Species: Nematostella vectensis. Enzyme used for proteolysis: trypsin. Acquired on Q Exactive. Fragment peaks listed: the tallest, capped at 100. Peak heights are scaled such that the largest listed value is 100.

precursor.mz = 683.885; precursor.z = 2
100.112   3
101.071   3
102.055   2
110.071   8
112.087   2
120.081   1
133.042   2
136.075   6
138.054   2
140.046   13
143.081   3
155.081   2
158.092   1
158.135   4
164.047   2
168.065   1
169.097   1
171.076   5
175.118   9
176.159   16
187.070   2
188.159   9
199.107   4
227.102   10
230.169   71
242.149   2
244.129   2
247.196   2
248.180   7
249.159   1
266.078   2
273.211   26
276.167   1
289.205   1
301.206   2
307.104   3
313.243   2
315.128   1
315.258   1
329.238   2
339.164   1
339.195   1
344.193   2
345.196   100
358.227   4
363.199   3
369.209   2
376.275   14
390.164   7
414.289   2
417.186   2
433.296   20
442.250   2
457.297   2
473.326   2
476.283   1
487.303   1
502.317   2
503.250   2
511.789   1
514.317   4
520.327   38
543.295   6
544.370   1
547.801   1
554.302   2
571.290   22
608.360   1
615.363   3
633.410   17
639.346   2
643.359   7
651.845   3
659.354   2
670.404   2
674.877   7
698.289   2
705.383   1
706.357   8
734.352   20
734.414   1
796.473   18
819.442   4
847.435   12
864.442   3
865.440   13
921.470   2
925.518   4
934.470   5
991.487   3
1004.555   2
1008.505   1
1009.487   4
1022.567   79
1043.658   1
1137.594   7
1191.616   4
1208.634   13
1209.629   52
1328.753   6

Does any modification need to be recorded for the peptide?
Yes, this peptide has a TMT 6/10/11-plex tag on the N-terminus and a TMT 6/10/11-plex tag on K8.

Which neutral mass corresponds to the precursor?
Neutral mass: 1365.755 Da; formula: (m/z − 1.00728) × 2.

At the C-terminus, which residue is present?
Lysine (K)

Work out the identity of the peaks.
376.275 (y1 +K(+229.16)); 433.296 (y2 +G); 520.327 (y3 +S); 633.410 (y4 +I); 796.473 (y5 +Y); 925.518 (y6 +E); 1022.567 (y7 +P); 511.789 (y7++); 345.196 (b1 +(+229.16)-D); 442.250 (b2 +P); 571.290 (b3 +E); 734.352 (b4 +Y); 847.435 (b5 +I); 934.470 (b6 +S); 991.487 (b7 +G); 502.317 (y3-H2O); 1004.555 (y7-H2O); 543.295 (a3); 706.357 (a4); 819.442 (a5); 674.877 (prec-H2O++); 199.107 (int(PE-CO)); 227.102 (int(PE)); 390.164 (int(PEY)); 503.250 (int(PEYI)); 102.055 (imm E); 136.075 (imm Y); 230.169 (whole tag)

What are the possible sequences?
(+229.16)-DPEYISGK(+229.16) 0.99

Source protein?
Mitochondrial pyruvate carrier (NEMVEDRAFT_v1g229868, A7SC70), residues 48 to 55.

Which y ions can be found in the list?
y1, y2, y3, y4, y5, y6 and y7.

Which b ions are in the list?
b1, b2, b3, b4, b5, b6 and b7.